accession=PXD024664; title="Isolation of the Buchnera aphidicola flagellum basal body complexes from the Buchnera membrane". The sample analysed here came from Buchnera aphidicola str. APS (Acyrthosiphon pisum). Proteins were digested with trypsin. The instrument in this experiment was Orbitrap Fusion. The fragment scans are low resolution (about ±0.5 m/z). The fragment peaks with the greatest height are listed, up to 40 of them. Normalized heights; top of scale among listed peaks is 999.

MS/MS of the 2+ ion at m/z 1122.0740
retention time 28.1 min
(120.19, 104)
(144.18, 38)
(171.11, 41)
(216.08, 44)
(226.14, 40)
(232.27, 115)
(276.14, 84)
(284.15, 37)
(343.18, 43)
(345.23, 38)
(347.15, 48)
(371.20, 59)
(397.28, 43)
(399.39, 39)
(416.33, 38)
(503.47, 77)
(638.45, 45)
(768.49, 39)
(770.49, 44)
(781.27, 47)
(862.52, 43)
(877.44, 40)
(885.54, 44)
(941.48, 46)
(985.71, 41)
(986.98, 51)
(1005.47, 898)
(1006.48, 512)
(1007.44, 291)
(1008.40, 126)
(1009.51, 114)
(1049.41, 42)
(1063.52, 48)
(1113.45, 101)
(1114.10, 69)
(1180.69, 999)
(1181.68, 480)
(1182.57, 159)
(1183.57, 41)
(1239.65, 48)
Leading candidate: NTFQVDLQNNTNTDKLIHK 0.90
Mods: none; Elemental formula: C96H155N29O33; Calculated mass: 2242.1342 Da; Precursor error: -0.3 ppm; Source protein: Flagellar M-ring protein (fliF, P57175); Precursor neutral mass: 2242.133 Da; Stretches of unproven order: N1-T2, F3-D14, K15-L16, H18-K19
Fragment assignments: 1005.47 y17-H2O++; 120.19 immonium F; 638.45 y5; 216.08 b2; 397.28 y3; 345.23 b3-H2O; 284.15 y2